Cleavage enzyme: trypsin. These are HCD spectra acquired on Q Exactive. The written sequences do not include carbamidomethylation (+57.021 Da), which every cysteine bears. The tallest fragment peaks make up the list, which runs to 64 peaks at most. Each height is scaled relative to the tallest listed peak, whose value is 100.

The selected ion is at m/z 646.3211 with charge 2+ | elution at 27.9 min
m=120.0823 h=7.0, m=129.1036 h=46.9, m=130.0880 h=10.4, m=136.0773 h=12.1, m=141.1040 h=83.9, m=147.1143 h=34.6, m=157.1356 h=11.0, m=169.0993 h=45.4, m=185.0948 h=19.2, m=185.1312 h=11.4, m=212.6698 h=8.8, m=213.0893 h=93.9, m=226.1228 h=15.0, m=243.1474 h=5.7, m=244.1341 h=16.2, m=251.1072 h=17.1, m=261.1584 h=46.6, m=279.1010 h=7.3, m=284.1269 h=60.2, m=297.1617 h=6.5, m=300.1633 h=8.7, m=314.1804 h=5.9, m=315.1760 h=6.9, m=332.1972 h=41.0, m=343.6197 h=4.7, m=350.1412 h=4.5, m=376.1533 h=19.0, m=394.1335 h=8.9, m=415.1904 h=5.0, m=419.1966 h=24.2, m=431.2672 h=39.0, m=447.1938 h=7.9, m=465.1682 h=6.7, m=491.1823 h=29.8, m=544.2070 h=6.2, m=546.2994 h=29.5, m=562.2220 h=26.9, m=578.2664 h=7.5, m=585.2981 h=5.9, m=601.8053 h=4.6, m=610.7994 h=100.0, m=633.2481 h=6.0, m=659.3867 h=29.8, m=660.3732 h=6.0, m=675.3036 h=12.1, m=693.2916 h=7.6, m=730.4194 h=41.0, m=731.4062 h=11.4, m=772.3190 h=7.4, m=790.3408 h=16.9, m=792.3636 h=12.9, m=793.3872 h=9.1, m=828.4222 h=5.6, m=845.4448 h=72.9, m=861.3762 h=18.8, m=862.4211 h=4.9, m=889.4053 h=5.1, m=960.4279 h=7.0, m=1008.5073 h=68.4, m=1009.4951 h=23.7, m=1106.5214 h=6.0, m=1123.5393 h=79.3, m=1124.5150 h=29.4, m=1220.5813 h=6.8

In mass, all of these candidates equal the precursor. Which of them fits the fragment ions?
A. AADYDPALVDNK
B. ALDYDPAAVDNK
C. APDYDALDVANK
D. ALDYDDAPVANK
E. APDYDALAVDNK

Answer: C
Looking at matched b and y ions, we get 5 for A, 6 for B, 17 for C, 9 for D and 13 for E.

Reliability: very strong
Assigned peaks:
147.1143 y1
261.1584 y2
332.1972 y3
431.2672 y4
546.2994 y5
659.3867 y6
730.4194 y7
845.4448 y8
1008.5073 y9
1123.5393 y10
1220.5813 y11
610.7994 y11^2
169.0993 b2
284.1269 b3
447.1938 b4
562.2220 b5
633.2481 b6
861.3762 b8
960.4279 b9
129.1036 y1-18
130.0880 y1-17
243.1474 y2-18
244.1341 y2-17
828.4222 y8-17
1106.5214 y10-17
601.8053 y11-18^2
544.2070 b5-18
141.1040 a2
419.1966 a4
157.1356 int AL-28
185.0948 int PD-28
185.1312 int AL
213.0893 int PD
251.1072 int DY-28
279.1010 int DY
350.1412 int YDA
376.1533 int PDY
465.1682 int DYDA
491.1823 int PDYD
675.3036 int PDYDAL
136.0773 imm(Y)